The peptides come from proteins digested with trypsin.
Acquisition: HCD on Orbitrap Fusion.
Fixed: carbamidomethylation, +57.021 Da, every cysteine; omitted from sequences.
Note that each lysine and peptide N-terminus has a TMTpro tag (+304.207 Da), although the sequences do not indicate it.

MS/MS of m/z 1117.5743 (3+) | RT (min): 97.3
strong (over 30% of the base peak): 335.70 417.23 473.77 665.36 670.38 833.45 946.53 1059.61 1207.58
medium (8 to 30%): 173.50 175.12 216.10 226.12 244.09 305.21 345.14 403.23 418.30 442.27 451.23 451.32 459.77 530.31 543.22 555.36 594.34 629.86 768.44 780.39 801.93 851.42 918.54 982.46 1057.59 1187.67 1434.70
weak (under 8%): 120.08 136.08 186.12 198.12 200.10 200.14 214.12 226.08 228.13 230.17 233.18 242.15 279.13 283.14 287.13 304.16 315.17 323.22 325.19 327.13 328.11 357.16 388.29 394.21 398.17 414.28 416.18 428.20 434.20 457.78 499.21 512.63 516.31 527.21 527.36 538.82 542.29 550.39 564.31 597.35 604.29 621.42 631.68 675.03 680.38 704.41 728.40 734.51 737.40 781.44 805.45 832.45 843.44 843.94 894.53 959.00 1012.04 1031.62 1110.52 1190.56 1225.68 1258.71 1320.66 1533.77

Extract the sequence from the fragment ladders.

The precursor ion at m/z 1117.5743 carries charge 3+, so its neutral mass is 3349.701 Da.

Stepping through the y ions from the C-terminus, beginning from water plus a proton (19.018):
y1 175.12: +156.10 = R
y2 304.16: +129.04 = E
y3 451.23: +147.07 = F
y4 564.31: +113.08 = L/I
y5 665.36: +101.05 = T
y6 780.39: +115.03 = D
y7 851.42: +71.03 = A
y8 982.46: +131.04 = M
y9 1110.52: +128.06 = Q
y10 1207.58: +97.06 = P
y11 1320.66: +113.08 = L/I
y12 1434.70: +114.04 = N
y13 1533.77: +99.07 = V
Remainder from the last y ion to MH+: 1816.94 = an open gap

From the N-terminus, the b series, with one proton (1.007) as its origin:
b1 442.27: +441.26 = H with the terminal +304.21
b2 555.36: +113.09 = L/I
b3 670.38: +115.02 = D
b4 833.45: +163.07 = Y
b5 946.53: +113.08 = L/I
b6 1059.61: +113.08 = L/I
b7 1187.67: +128.06 = Q
b8 1258.71: +71.04 = A

The complement of y 1533.77 lies 559.24 from b 1258.71: an open gap

Putting the steps together: HLDYLLQA{559.24}VNLPQMADTLFER. This is not a full sequence. L = Leu or Ile.

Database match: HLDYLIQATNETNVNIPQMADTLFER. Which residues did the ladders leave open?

559.24 = TNETN (calculated 559.224)
Total: 3349.694 Da calculated, 3349.701 Da from the precursor.

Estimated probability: 99%
Explained peaks:
- 120.08: imm. F
- 136.08: imm. Y
- 175.12: y1
- 186.12: int. NV-CO
- 200.10: int. QA
- 200.14: int. NI-CO
- 214.12: int. NV
- 216.10: int. TN
- 226.08: int. NE-H2O
- 226.12: y3++
- 228.13: int. NI
- 242.15: int. IQ
- 244.09: int. NE
- 287.13: y2-NH3
- 304.16: y2
- 305.21: cleaved tag
- 315.17: int. TNV
- 325.19: int. NIP
- 327.13: int. TNE-H2O
- 335.70: b3++
- 345.14: int. TNE
- 357.16: int. PQM
- 414.28: a1
- 416.18: int. ATNE
- 417.23: b4++
- 428.20: int. PQMA
- 434.20: y3-NH3
- 442.27: b1
- 451.23: y3
- 473.77: b5++
- 527.36: a2
- 530.31: b6++
- 543.22: int. PQMAD
- 555.36: b2
- 564.31: y4
- 594.34: b7++
- 604.29: y10++
- 629.86: b8++
- 665.36: y5
- 670.38: b3
- 680.38: b9++
- 728.40: b10-H2O++
- 737.40: b10++
- 780.39: y6
- 801.93: b11++
- 805.45: a4
- 833.45: b4
- 843.44: b12-H2O++
- 843.94: b12-NH3++
- 851.42: y7
- 918.54: a5
- 946.53: b5
- 959.00: b14++
- 982.46: y8
- 1031.62: a6
- 1059.61: b6
- 1110.52: y9
- 1187.67: b7
- 1190.56: y10-NH3
- 1207.58: y10
- 1258.71: b8
- 1320.66: y11
- 1434.70: y12
- 1533.77: y13